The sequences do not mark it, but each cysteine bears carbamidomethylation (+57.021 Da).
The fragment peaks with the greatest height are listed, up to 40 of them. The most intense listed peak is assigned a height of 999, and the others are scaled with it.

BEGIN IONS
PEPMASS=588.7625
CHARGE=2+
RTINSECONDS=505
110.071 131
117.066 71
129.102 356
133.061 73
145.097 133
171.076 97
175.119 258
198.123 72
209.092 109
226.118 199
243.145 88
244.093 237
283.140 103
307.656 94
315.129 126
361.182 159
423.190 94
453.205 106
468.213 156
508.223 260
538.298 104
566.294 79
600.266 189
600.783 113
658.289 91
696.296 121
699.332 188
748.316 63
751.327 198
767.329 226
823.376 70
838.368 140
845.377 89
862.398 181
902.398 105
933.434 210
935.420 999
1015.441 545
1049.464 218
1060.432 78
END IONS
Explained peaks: y1 +R = 175.119, y4 +CHQ = 600.266, y5 +V = 699.332, y6 +Y = 862.398, y7 +A = 933.434, b2 +DQ = 244.093, b3 +A = 315.129, y6-NH3 = 845.377, y6-NH3++ = 423.190, imm(H) = 110.071
Potential peptides:
  DQAYVCHQR (prob. 99%)
Molecular formula: C48H73N17O16S
Calculated monoisotopic mass: 1175.5142 Da
Bond coverage: 5 of 8
Order not shown by the fragments: D1-Q2, C6-Q8

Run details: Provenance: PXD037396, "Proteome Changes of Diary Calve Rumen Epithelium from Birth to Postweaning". The sample was taken from Bos taurus. Sample conditions: strain: Holstein; material: rumen epithelium. The protease here was trypsin. Precursors were fragmented using HCD; instrument: Q Exactive HF.